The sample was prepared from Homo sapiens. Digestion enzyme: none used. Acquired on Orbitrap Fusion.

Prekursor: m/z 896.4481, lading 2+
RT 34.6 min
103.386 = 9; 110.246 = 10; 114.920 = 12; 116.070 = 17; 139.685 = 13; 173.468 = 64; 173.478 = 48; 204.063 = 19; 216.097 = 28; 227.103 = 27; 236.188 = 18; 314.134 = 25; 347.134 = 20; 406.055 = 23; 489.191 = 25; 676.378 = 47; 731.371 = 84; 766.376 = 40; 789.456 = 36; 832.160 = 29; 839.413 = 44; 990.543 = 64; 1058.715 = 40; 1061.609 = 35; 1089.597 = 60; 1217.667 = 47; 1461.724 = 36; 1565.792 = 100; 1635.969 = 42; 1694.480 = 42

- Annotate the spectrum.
  m/z 116.070: y1 +P
m/z 676.378: b5
m/z 789.456: b6 +L
m/z 990.543: b8 +SN
m/z 1089.597: b9 +V
m/z 1217.667: b10 +Q
m/z 1461.724: b12 +ED
m/z 731.371: b12++
m/z 227.103: y2-NH3
m/z 314.134: y3-NH3
m/z 766.376: b13-NH3++
m/z 1061.609: a9
m/z 216.097: int(SQ)

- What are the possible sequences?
  * RKVYELSNVQEDSQP (prob. 0.99)

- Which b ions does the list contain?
  b5, b6, b8, b9, b10 and b12.